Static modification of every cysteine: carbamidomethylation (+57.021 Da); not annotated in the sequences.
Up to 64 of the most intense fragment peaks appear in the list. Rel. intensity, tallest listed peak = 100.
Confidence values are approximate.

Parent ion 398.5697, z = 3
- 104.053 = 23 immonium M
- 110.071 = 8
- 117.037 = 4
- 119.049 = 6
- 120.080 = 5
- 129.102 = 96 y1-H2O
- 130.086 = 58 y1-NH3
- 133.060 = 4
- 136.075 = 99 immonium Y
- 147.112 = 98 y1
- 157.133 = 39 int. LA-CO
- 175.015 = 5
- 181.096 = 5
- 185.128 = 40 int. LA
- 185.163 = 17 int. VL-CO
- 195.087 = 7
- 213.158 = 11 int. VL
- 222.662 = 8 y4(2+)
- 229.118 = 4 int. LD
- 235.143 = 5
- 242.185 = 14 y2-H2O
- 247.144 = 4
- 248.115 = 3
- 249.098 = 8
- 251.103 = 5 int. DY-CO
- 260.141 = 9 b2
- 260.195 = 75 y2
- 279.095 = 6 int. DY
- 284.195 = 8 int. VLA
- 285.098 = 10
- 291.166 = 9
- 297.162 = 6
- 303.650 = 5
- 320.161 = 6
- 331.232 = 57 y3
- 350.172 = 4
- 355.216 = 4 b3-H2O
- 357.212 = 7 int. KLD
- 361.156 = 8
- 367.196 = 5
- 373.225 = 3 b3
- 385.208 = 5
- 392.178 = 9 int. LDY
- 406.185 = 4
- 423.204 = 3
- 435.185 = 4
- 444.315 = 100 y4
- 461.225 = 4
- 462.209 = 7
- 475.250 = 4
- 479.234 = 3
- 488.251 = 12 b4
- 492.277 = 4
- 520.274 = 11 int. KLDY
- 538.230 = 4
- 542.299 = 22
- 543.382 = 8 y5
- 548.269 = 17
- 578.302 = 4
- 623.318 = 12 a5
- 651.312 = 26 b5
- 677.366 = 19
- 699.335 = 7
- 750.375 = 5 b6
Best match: MKLDYVLALK (99%)
PTMs: none
Share of listed intensity explained: 79%
Bonds covered: 8 of 9
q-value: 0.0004
Order not shown by the fragments: M1-K2

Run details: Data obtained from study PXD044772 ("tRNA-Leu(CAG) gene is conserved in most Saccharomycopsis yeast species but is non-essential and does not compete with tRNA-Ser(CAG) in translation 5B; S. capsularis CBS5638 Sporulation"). Origin (species): Saccharomycopsis capsularis. Sample conditions: strain: CBS5638; material: cells; treatment: sporulation; time: 24 days; medium: YM agar. Protein cleavage by trypsin. The experiment used Q Exactive as its mass spectrometer. Fragment peaks have been charge-reduced to 1+ wherever their charge could be determined.